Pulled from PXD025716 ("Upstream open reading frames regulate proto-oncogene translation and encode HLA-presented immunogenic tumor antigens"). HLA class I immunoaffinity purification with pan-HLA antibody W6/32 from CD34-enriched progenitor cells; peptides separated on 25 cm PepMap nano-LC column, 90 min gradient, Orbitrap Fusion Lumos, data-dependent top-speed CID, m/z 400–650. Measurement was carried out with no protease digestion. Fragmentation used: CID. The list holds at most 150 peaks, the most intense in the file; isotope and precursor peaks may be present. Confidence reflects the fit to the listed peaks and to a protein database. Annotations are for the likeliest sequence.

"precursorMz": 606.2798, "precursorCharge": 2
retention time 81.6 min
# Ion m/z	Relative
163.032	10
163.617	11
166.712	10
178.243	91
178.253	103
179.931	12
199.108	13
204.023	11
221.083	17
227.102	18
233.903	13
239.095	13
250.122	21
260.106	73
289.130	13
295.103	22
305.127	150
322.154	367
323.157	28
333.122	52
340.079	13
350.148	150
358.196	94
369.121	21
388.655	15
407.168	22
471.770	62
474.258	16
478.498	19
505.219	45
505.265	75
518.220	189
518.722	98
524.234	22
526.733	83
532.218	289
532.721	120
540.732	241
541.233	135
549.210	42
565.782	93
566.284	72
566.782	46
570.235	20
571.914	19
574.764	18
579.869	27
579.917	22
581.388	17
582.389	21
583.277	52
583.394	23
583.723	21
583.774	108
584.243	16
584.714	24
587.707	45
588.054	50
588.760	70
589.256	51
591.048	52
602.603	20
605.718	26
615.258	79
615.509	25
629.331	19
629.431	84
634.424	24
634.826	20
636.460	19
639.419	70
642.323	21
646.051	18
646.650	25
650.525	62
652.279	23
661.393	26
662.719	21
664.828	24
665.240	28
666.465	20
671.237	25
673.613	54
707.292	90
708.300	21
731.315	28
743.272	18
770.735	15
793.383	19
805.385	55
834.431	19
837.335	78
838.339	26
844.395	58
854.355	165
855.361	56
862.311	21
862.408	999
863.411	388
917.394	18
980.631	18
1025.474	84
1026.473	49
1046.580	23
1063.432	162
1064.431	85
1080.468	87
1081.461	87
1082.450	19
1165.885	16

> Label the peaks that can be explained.
* 358.196 = y3 +PEL
* 505.265 = y4 +F
* 642.323 = y5 +H
* 805.385 = y6 +Y
* 862.408 = y7 +G
* 1025.474 = y8 +Y
* 350.148 = b2 +WY
* 407.168 = b3 +G
* 570.235 = b4 +Y
* 707.292 = b5 +H
* 854.355 = b6 +F
* 1080.468 = b8 +PE
* 540.732 = b8(2+)
* 844.395 = y7-H2O
* 322.154 = a2
* 199.108 = internal-PE-CO
* 227.102 = internal-PE
* 505.219 = internal-GYHF
* 323.157 = a2 iso1
* 541.233 = b8(2+) iso1
* 708.300 = b5 iso1
* 855.361 = b6 iso1
* 863.411 = y7 iso1
* 1026.473 = y8 iso1

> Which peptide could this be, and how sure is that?
WYGYHFPEL [0.99]

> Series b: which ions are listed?
b2, b3, b4, b5, b6 and b8.

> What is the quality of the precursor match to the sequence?
theoretical_mz=606.2796; error=+0.2 ppm.

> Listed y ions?
y3, y4, y5, y6, y7 and y8.